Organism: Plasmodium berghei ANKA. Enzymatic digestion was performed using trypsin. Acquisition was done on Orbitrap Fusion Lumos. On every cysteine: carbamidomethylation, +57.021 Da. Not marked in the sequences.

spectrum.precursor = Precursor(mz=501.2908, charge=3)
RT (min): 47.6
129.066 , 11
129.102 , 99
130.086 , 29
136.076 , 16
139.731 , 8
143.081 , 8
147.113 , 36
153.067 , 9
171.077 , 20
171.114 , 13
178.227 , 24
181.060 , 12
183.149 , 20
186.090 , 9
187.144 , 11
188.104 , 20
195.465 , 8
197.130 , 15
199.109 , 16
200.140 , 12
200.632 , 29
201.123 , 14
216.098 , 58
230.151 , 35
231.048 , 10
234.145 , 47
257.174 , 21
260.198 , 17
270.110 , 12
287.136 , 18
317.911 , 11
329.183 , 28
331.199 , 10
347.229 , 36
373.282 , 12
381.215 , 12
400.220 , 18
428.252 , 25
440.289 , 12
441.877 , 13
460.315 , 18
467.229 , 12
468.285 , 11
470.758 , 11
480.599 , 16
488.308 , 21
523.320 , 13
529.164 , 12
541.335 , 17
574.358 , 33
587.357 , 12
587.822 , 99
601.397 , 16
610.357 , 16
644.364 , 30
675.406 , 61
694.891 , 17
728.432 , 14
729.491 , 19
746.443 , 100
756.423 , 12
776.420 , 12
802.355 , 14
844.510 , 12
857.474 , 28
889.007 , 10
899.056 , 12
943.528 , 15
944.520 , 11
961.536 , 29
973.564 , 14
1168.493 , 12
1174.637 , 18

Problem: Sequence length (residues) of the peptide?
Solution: 14 residues.

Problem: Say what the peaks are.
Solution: 147.113 (y1 +K); 234.145 (y2 +S); 347.229 (y3 +L); 460.315 (y4 +I); 574.358 (y5 +N); 675.406 (y6 +T); 746.443 (y7 +A); 961.536 (y9 +SQ); 230.151 (b2 +TK); 331.199 (b3 +T); 428.252 (b4 +P); 541.335 (b5 +I); 756.423 (b7 +SQ); 129.102 (y1-H2O); 130.086 (y1-NH3); 728.432 (y7-H2O); 857.474 (y8-NH3); 943.528 (y9-H2O); 523.320 (b5-H2O); 610.357 (b6-H2O); 287.136 (SQA internal); 329.183 (ISQ internal); 400.220 (ISQA internal); 440.289 (KTPI internal)

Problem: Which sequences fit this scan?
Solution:
  TKTPISQATNILSK, 0.99

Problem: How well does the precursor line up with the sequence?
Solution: The calculated m/z equals 501.2910; accordingly, the error equals -0.4 ppm.

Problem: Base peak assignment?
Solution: The peak at m/z 746.443 belongs to y7, i.e. the last 7 residues (ATNILSK), charge 1+.

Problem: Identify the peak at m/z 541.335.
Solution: mz=541.335; ion=b5; description=the first 5 residues (TKTPI), charge 1+